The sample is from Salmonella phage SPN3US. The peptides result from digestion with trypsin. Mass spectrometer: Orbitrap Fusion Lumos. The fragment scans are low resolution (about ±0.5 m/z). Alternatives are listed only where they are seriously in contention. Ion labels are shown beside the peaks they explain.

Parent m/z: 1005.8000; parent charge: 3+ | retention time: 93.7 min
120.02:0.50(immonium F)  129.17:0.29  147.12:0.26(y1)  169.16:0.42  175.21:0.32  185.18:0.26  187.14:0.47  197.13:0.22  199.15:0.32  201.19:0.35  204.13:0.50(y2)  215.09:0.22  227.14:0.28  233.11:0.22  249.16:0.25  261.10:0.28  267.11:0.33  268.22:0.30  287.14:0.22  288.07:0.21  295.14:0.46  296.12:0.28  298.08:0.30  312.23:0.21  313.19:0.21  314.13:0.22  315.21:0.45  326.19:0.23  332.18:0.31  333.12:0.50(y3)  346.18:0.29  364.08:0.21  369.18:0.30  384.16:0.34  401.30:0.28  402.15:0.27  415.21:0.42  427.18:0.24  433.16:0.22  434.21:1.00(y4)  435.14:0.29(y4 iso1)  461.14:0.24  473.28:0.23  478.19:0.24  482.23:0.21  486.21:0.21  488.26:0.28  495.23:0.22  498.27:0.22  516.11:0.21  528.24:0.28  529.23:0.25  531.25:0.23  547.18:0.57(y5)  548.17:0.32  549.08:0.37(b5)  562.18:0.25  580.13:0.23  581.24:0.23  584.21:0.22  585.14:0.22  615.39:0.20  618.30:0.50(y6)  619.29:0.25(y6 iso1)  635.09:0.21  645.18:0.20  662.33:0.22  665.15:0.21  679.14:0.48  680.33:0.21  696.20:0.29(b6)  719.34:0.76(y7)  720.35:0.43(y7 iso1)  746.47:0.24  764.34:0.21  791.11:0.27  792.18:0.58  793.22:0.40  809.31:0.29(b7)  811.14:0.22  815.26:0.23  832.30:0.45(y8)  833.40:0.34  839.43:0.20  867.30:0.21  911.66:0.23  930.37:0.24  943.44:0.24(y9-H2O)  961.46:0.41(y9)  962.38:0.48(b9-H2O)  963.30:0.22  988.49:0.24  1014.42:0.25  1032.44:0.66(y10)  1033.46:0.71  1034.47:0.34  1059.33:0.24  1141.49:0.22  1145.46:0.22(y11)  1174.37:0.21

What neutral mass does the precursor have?
By the relation M = (m/z − 1.00728) × 3, M is 3014.378 Da.

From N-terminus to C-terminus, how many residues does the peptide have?
28 residues in total.

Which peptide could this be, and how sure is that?
ADNTM[+15.9949]FIGNDPVTDDTM[+15.9949]IAELTALTEGK
Match confidence: 99%

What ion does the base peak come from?
m/z 434.21: y4, the last 4 residues (TEGK), charge 1+.

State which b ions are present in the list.
b5, b6 and b7.

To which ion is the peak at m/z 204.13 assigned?
m/z 204.13 is assigned as y2, that is, the last 2 residues (GK), charge 1+.

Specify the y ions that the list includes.
y1, y2, y3, y4, y5, y6, y7, y8, y9, y10 and y11.